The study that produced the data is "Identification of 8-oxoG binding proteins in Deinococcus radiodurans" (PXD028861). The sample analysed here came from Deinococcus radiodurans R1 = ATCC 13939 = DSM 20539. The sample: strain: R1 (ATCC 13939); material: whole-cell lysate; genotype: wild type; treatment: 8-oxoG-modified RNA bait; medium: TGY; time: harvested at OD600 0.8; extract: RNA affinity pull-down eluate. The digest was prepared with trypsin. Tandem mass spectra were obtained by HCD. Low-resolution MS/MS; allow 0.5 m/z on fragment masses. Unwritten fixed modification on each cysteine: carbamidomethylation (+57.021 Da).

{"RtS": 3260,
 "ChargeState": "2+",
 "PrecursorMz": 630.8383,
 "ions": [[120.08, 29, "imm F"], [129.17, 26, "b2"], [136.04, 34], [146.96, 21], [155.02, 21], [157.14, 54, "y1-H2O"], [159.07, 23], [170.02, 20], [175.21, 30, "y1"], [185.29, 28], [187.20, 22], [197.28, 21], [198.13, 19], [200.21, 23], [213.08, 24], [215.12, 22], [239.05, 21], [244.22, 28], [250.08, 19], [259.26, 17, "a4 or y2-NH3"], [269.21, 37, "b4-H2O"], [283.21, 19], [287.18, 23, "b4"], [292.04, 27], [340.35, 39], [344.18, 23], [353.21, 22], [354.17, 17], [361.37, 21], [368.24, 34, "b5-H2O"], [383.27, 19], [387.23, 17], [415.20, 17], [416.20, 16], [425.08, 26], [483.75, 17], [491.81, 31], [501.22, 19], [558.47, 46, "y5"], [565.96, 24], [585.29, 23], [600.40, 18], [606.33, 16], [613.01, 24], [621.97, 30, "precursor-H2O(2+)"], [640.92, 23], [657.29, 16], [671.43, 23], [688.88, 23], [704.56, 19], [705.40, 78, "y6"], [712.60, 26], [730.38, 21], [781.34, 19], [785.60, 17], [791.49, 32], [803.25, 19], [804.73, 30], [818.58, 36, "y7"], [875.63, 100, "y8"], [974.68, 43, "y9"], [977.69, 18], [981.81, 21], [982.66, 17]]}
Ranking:
1) AGGTVGIFPQGTR (prob. 99%)
Theoretical neutral mass: 1259.6622 Da | Error: -0.1 ppm | Bonds covered: 7 of 12